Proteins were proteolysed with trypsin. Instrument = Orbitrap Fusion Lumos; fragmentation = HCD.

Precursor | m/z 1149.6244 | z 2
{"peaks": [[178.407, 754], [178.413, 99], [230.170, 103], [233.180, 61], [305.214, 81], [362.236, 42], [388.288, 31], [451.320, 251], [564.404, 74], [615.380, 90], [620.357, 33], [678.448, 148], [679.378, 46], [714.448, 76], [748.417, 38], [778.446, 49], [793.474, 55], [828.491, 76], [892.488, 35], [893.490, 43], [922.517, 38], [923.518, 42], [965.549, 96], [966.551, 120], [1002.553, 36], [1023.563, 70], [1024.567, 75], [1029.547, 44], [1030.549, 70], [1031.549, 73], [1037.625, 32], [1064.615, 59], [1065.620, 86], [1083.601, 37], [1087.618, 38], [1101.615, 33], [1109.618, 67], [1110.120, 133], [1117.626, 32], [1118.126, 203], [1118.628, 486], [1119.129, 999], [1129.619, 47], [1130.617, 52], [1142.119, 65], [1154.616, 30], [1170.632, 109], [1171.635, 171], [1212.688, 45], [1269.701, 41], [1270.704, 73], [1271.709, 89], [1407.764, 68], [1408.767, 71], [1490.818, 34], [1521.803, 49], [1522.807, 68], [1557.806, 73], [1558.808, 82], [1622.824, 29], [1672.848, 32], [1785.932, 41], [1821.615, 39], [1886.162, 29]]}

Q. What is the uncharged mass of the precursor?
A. The calculation (m/z − 1.00728) × 2 returns 2297.234 Da.

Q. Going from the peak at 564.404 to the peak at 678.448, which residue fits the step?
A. The step is 114.044; asparagine (N) has residue mass 114.043 and matches it.

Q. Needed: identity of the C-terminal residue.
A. Lysine, written K.

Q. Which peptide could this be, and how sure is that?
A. (+304.21)-GM(+15.99)GLVNHVFTEDNLK(+304.21) 0.99

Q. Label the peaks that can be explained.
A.
305.214,intact tag
362.236,b1
451.320,y1
564.404,y2
615.380,b4-64
678.448,y3
679.378,b4
714.448,b5-64
778.446,b5
793.474,y4
828.491,b6-64
892.488,b6
922.517,y5
923.518,y5 13C
965.549,b7-64
1023.563,y6
1024.567,y6 13C
1029.547,b7
1064.615,b8-64
1117.626,precursor-64(2+)
1170.632,y7
1269.701,y8

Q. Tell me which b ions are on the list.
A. b1, b4, b5, b6 and b7.

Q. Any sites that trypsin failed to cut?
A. None were missed.

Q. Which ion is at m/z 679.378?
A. The peak at m/z 679.378 is the ion b4, which here means the first 4 residues (GMGL), charge 1+.